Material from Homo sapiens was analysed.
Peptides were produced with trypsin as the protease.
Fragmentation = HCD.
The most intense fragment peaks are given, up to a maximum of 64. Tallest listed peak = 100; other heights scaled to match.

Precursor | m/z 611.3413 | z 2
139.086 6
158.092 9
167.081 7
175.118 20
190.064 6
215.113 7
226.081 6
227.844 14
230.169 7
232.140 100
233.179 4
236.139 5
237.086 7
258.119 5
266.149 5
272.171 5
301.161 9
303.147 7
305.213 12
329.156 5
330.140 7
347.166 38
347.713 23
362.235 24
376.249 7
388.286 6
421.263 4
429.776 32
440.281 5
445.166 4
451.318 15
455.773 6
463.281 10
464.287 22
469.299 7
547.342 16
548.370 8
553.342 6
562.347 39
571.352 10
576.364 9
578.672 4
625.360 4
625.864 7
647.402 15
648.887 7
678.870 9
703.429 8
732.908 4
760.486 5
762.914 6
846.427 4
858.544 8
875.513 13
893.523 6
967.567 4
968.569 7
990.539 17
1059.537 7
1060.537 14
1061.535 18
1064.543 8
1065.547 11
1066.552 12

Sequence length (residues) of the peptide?
Peptide length = 9 residues.

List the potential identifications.
(+304.21)-ASIAIDN(+0.98)GR (prob. 99%)

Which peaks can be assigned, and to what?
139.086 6 ?
158.092 9 y1-NH3
167.081 7 ?
175.118 20 y1
190.064 6 ?
215.113 7 y2-NH3
226.081 6 ?
227.844 14 ?
230.169 7 ?
232.140 100 y2
233.179 4 ?
236.139 5 ?
237.086 7 ?
258.119 5 ?
266.149 5 ?
272.171 5 ?
301.161 9 ?
303.147 7 ?
305.213 12 cleaved tag
329.156 5 y3-H2O
330.140 7 y3-NH3
347.166 38 y3
347.713 23 ?
362.235 24 ?
376.249 7 b1
388.286 6 ?
421.263 4 ?
429.776 32 ?
440.281 5 ?
445.166 4 y4-NH3
451.318 15 ?
455.773 6 ?
463.281 10 b2
464.287 22 ?
469.299 7 ?
547.342 16 ?
548.370 8 a3
553.342 6 ?
562.347 39 ?
571.352 10 ?
576.364 9 b3
578.672 4 ?
625.360 4 ?
625.864 7 ?
647.402 15 b4
648.887 7 ?
678.870 9 ?
703.429 8 ?
732.908 4 ?
760.486 5 b5
762.914 6 ?
846.427 4 y8
858.544 8 ?
875.513 13 b6
893.523 6 ?
967.567 4 ?
968.569 7 ?
990.539 17 b7
1059.537 7 ?
1060.537 14 ?
1061.535 18 ?
1064.543 8 ?
1065.547 11 ?
1066.552 12 ?

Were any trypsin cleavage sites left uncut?
The peptide contains none.

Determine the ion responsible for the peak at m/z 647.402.
m/z 647.402 is identified as b4, representing the first 4 residues (ASIA), charge 1+.

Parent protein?
Zinc finger CCHC-type and RNA-binding motif-containing protein 1 (ZCRB1, Q8TBF4), residues 83 to 91.